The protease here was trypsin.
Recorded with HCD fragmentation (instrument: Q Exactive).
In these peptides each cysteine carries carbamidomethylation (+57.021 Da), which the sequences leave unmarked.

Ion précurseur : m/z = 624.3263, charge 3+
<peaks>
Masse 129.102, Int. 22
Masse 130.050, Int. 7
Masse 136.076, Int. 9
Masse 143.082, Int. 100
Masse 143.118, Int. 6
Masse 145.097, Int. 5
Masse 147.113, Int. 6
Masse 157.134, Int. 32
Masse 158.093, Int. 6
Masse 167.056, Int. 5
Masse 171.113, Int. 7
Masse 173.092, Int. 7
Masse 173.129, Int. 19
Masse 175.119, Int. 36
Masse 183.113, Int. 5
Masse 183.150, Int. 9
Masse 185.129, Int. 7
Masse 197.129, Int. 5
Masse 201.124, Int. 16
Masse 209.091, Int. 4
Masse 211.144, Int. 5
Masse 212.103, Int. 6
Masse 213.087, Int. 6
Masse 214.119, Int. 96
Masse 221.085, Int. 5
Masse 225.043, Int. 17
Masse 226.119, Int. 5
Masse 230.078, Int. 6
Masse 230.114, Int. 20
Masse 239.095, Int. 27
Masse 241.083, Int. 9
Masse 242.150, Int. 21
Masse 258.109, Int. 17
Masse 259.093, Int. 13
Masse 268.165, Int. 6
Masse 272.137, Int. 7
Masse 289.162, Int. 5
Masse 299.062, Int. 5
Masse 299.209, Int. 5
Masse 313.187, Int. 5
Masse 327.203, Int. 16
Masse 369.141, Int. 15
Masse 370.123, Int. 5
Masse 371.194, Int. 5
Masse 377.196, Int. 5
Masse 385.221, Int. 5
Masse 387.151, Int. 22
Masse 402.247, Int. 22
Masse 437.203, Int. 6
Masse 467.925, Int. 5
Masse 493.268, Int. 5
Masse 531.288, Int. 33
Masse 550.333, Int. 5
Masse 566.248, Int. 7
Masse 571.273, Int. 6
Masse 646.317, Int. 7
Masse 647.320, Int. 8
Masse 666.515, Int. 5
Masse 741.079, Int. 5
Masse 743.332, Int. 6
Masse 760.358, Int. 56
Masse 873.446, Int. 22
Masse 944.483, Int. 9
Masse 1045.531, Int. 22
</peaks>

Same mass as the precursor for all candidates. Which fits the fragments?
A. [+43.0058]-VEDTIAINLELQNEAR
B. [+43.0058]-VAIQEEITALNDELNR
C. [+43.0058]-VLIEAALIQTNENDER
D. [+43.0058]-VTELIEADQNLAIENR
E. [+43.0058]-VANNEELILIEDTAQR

Which one? B, [+43.0058]-VAIQEEITALNDELNR.

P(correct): 90%
Labelled peaks:
143.082 → b1
214.119 → b2
760.358 → y6
175.119 → y1
531.288 → y4
157.134 → int(AI-CO)
1045.531 → y9
873.446 → y7
387.151 → int(QEE)
402.247 → y3
242.150 → int(IQ)
230.114 → int(QE-CO)
258.109 → int(QE)
327.203 → b3
369.141 → int(QEE-H2O)
259.093 → int(EE)
241.083 → int(EE-H2O)
944.483 → y8
185.129 → int(AI)
272.137 → y2-NH3
173.092 → int(TA)
646.317 → y5
158.093 → y1-NH3
230.078 → int(ND)
743.332 → y6-NH3
289.162 → y2
385.221 → y3-NH3
299.209 → a3
313.187 → int(AIQ)
145.097 → int(TA-CO)
371.194 → int(IQE)